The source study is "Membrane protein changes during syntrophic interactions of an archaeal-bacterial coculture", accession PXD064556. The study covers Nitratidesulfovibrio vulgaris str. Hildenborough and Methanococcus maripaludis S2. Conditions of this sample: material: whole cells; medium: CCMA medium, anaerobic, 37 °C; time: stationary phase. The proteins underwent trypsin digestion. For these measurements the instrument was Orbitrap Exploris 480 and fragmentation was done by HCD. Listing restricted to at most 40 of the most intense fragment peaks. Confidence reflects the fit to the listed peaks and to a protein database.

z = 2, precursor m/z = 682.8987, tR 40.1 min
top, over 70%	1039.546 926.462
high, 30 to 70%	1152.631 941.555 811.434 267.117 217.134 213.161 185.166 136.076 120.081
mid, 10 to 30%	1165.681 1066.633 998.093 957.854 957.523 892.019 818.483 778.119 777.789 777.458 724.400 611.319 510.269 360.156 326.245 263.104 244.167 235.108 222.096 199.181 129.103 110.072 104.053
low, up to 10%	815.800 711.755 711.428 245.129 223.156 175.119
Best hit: LVIIDSLTSTFR [99%]
Mods: none
Formula: C62H105N15O19
Share of listed intensity explained: 51%
Bonds covered: 8 of 11
Protein match: DNA repair and recombination protein RadA (radA, P0CW59)
Residues: 207-218
Taxon: Methanococcus maripaludis
Identified fragments:
120.081  imm F
175.119  y1
185.166  a2
213.161  b2
326.245  b3
510.269  y4
611.319  y5
724.400  y6
811.434  y7
926.462  y8
1039.546  y9
1152.631  y10